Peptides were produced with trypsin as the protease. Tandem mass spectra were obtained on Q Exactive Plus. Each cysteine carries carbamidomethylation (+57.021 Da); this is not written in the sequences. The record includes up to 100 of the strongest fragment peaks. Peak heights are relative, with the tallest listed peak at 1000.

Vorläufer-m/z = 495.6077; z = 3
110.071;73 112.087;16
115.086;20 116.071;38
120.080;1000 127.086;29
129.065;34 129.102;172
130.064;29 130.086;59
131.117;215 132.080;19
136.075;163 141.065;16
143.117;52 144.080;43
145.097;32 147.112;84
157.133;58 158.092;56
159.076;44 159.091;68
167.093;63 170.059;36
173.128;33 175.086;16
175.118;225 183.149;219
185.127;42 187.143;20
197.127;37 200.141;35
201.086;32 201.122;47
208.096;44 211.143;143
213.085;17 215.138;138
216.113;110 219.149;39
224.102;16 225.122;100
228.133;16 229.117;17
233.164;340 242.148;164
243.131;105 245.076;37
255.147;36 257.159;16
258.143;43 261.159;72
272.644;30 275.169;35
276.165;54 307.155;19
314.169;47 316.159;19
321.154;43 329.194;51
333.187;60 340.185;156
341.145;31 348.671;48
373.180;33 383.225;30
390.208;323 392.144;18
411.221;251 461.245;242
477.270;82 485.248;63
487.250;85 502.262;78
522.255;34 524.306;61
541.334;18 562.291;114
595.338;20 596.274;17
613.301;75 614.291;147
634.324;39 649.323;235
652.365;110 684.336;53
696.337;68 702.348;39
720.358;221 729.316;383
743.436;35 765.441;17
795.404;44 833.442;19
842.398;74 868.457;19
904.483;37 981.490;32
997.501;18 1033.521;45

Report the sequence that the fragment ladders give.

Precursor m/z 495.6077, charge 3+, neutral mass 1483.801 Da.

y ions, from the C-terminus, starting at water plus a proton (19.018):
y1 175.118: +156.100 = R
y2 276.165: +101.047 = T
y3 333.187: +57.022 = G
y4 390.208: +57.021 = G
y5 461.245: +71.037 = A
y6 562.291: +101.046 = T
y7 649.323: +87.032 = S
y8 720.358: +71.035 = A
y9 833.442: +113.084 = L/I
y10 904.483: +71.041 = A
y11 1033.521: +129.038 = E
MH+ exceeds the last y ion by 451.29, corresponding to an open gap

b series, N-terminal residue first, counted from a proton (1.007):
b2 242.148: +241.141 = perhaps L/I + Q (order unknown)
b ion 652.365: +410.217 = an open gap
b ion 765.441: +113.076 = L/I

Joining the ladders at b 242.148 and y 1033.521: 210.15 = perhaps L/I + P (order unknown)

Combined: [gap 241.141][gap 210.15]EALASTAGGTR. These steps give only the mass of each gap. Any L could be I.

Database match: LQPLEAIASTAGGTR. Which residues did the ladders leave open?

241.141 Da is LQ, whose residues add up to 241.143.
210.15 Da is PL, whose residues add up to 210.137.
Its calculated mass is 1483.799 Da, and the precursor gives 1483.801.

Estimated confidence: 0.99
Identified fragments:
m/z 112.087: immonium R-17
m/z 158.092: y1-17
m/z 175.118: y1
m/z 225.122: b2-17
m/z 242.148: b2
m/z 272.644: y6-18^2
m/z 276.165: y2
m/z 314.169: int(LEA)
m/z 316.159: y3-17
m/z 333.187: y3
m/z 340.185: int(PLE)
m/z 373.180: y4-17
m/z 390.208: y4
m/z 411.221: int(PLEA)
m/z 461.245: y5
m/z 524.306: int(PLEAI)
m/z 562.291: y6
m/z 595.338: int(PLEAIA)
m/z 649.323: y7
m/z 652.365: b6
m/z 702.348: y8-18
m/z 720.358: y8
m/z 765.441: b7
m/z 833.442: y9
m/z 904.483: y10
m/z 1033.521: y11
Probable co-eluting peptide: FLDEFYR, 2+, precursor 495.24. Ions: b2 261.159, y3 485.248, y4 614.291, y5 729.316, y6 842.398